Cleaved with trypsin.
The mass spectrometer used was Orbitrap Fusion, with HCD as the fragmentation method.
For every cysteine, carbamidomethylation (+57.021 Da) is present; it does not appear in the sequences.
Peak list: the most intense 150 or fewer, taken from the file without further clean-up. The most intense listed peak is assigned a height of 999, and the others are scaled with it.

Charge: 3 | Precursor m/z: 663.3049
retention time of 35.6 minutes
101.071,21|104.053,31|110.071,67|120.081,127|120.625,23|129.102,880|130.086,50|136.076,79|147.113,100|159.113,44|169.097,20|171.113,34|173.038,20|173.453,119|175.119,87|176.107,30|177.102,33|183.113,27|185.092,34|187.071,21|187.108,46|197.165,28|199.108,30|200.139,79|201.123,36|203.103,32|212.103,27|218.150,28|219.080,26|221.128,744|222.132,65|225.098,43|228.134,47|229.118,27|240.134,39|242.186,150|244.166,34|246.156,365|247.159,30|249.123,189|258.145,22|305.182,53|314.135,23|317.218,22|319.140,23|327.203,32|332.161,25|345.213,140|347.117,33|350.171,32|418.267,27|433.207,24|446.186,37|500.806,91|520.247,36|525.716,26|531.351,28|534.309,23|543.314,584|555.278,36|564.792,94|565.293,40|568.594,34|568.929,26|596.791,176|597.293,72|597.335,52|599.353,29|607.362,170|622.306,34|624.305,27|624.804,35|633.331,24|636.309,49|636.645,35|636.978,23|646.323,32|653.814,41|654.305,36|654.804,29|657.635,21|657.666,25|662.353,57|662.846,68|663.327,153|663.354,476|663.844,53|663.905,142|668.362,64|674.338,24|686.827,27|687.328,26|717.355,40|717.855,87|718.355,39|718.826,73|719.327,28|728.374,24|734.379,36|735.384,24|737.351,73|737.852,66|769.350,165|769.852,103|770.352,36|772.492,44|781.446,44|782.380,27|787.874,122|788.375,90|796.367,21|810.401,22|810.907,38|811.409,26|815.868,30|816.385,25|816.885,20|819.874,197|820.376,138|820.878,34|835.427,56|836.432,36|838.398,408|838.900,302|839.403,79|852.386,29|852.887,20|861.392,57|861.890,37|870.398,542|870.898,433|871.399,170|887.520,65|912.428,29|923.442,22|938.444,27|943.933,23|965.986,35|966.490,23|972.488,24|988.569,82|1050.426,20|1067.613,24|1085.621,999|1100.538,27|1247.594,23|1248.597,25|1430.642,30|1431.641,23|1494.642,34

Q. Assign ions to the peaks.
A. y1+ = 175.119 | y2+ = 246.156 | y10++ = 596.791 | y11++ = 654.305 | y12++ = 718.826 | y13++ = 769.350 | y14++ = 819.874 | y15++ = 870.398 | y16++ = 943.933 | b2+ = 249.123 | b3+ = 350.171 | y10-CH4SO++ = 564.792 | y11-CH4SO++ = 622.306 | y12-CH4SO++ = 686.827 | y13-CH4SO++ = 737.351 | y14-CH4SO++ = 787.874 | y15-CH4SO++ = 838.398 | y15-H2O++ = 861.392 | b3-H2O+ = 332.161 | b4-H2O+ = 433.207 | a2+ = 221.128 | imm Q = 101.071 | imm M = 104.053 | imm F = 120.081 | a2+ isotope = 222.132 | y2+ isotope = 247.159 | y10-CH4SO++ isotope = 565.293 | y10++ isotope = 597.293 | y11++ isotope = 654.804 | y12-CH4SO++ isotope = 687.328 | y12++ isotope = 719.327 | y13-CH4SO++ isotope = 737.852 | y13++ isotope = 769.852 | y13++ 2nd isotope = 770.352 | y14-CH4SO++ isotope = 788.375 | y14++ isotope = 820.376 | y14++ 2nd isotope = 820.878 | y15-CH4SO++ isotope = 838.900 | y15-CH4SO++ 2nd isotope = 839.403 | y15-H2O++ isotope = 861.890 | y15++ isotope = 870.898 | y15++ 2nd isotope = 871.399

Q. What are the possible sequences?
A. TFTTTEDLRDAM[Oxidation]QTDAR (confidence 0.99)
Looks chimeric with: IKPTDQIIISAK [z=2] - y1+ = 147.113 | y2+ = 218.150 | b2+ = 242.186 | y3+ = 305.182 | y4+ = 418.267 | y5+ = 531.351 | y7+ = 772.492 | y8+ = 887.520 | y9+ = 988.569 | y10+ = 1085.621